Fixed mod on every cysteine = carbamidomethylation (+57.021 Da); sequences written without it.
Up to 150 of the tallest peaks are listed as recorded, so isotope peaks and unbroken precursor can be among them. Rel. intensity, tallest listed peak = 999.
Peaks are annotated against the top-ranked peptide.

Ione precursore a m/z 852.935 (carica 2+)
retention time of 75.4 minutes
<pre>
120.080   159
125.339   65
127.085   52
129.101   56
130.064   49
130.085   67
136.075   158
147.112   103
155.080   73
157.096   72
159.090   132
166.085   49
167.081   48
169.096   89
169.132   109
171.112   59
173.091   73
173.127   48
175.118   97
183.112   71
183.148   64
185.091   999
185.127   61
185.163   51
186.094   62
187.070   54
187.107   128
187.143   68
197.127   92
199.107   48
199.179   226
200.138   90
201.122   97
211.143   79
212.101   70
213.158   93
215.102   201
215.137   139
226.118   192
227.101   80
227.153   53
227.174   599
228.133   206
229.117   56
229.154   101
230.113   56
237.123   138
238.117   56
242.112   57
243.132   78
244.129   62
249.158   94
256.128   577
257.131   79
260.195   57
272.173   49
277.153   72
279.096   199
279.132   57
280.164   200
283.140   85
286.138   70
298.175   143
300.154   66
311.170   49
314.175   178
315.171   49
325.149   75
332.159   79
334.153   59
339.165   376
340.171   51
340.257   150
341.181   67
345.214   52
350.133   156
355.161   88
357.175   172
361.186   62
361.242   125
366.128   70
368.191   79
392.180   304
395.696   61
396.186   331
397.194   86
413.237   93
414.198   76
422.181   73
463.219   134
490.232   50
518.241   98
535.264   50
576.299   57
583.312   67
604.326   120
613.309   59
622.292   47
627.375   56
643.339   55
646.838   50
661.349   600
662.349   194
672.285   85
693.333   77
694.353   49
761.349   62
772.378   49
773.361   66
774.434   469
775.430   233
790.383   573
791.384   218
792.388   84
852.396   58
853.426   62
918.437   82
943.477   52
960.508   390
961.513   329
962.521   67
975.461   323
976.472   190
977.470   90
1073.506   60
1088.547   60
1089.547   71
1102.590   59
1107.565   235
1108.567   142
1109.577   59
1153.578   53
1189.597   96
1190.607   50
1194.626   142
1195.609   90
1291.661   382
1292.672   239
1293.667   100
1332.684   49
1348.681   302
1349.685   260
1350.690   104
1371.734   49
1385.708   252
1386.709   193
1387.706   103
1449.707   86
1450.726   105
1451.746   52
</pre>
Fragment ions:
mz,ion
185.09,b2+
661.35,y6+
256.13,b3+
774.43,y7+
960.51,y8+
1291.66,y11+
339.17,b4-H2O+
396.19,b5-H2O+
961.51,y8+ isotope
1348.68,y12+
1349.69,y12+ isotope
1292.67,y11+ isotope
1107.57,y9+
775.43,y7+ isotope
228.13,a3+
662.35,y6+ isotope
226.12,internal AAT-H2O
357.18,b4+
120.08,Imm-F
1194.63,y10+
1108.57,y9+ isotope
215.14,internal TL
159.09,Imm-W
361.24,y3+
604.33,y5+
1350.69,y12+ 2nd isotope
147.11,y1+
1293.67,y11+ 2nd isotope
518.24,internal PSFW
197.13,internal TL-H2O
397.19,b5-H2O+ isotope
257.13,b3+ isotope
332.16,internal PSF
414.20,b5+
173.09,internal AT
155.08,internal GP
157.10,a2+
212.10,internal ATG-H2O
187.14,internal TL-CO
962.52,y8+ 2nd isotope
130.09,y1-NH3+
244.13,internal AAT
186.09,b2+ isotope
171.11,internal LG
1109.58,y9+ 2nd isotope
334.15,internal FW
260.20,y2+
242.11,internal GPS
230.11,internal ATG
238.12,b3-H2O+
129.10,y1-H2O+
643.34,y6-H2O+
943.48,y8-NH3+
127.09,internal GP-CO
340.17,b4-H2O+ isotope
167.08,b2-H2O+
Sequence: [Acetyl]-AAATGPSFWLGNETLK (near certain, 99%)
PTMs: acetylation on the N-terminus
Calculated monoisotopic mass: 1703.8519 Da
Neutral mass: 1703.855 Da
Residues the ladder does not order: A1-A2, N12-E13

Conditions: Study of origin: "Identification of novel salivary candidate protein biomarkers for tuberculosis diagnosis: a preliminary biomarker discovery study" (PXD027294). Sample species: Homo sapiens. The sample: material: saliva. The proteins underwent trypsin digestion. Peptides were fragmented with HCD and the spectra were recorded on Q Exactive.